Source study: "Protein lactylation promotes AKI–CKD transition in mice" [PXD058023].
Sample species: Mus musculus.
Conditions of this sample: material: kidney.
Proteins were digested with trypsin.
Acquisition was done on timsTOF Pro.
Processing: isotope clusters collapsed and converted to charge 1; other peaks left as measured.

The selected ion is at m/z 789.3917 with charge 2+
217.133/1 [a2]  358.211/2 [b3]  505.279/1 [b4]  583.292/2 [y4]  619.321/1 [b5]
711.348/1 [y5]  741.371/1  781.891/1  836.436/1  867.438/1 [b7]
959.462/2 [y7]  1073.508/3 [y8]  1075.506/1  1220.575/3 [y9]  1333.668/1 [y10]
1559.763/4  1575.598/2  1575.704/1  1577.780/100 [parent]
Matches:
1. PFIFNTFQC(+57.02)YLK, very likely, 90%
Precursor mass error: -3.8 ppm
Cleavages seen: 6 of 11
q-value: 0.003
Protein: Proline dehydrogenase 1, mitochondrial (Prodh, Q9WU79)
Position in protein: 405-416
Species: Mus musculus